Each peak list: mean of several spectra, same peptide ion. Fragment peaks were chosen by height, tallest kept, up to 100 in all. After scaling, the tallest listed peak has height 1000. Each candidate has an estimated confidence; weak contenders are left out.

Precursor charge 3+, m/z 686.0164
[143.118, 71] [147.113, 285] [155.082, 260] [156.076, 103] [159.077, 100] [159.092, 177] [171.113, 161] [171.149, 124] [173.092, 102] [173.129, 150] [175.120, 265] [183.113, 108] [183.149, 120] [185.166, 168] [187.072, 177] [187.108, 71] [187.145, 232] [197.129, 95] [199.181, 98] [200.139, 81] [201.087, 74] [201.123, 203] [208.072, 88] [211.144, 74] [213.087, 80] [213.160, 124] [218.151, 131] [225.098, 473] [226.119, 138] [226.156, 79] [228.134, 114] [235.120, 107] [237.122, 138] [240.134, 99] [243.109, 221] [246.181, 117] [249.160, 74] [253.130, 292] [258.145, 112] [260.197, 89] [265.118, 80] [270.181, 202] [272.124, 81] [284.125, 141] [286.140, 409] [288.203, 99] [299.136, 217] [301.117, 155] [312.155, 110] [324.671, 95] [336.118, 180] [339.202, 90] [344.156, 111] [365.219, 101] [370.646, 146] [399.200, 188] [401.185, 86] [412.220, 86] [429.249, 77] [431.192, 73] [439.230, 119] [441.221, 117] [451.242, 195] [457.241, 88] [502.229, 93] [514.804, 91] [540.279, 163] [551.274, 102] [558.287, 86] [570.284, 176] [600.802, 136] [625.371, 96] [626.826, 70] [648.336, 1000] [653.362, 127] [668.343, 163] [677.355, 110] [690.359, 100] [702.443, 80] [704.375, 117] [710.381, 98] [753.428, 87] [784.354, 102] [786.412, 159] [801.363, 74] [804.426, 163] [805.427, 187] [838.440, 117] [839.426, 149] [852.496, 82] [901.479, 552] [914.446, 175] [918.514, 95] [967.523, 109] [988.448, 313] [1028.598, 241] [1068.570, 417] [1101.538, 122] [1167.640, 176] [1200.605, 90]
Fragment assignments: y1 at 147.113 | y2 at 218.151 | y3 at 365.219 | y3++ at 183.113 | y5 at 551.274 | y6 at 648.336 | y6++ at 324.671 | y8 at 804.426 | y9 at 901.479 | y9++ at 451.242 | y12 at 1200.605 | y12++ at 600.802 | b5 at 344.156 | b6 at 457.241 | b7 at 558.287 | y2-H2O at 200.139 | y2-NH3 at 201.123 | y8-H2O at 786.412 | b6-H2O at 439.230 | b7-H2O at 540.279 | b8-H2O at 653.362 | b9-H2O at 710.381 | b10-H2O at 838.440 | b10-NH3 at 839.426 | a6 at 429.249 | PAD internal at 284.125 | PADF internal at 431.192 | PADFA internal at 502.229
Top candidate: AGSGALTLGQPN[Deamidated]SPGVPADFAK
Confidence: almost certain
Alternative assignments: -
Modifications: deamidation on N12; Molecular formula: C90H142N24O31; Monoisotopic mass: 2055.0273 Da; Matched intensity: 32%; Source protein: Glutamate-1-semialdehyde 2,1-aminomutase (hemL, P23893); Taxon: Escherichia coli; Order not fixed by the main ion series: A1-A5, L8-Q10, P11-S13, G15-V16, A18-D19

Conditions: The sample material stems from Escherichia coli. Peptide fragmentation: HCD.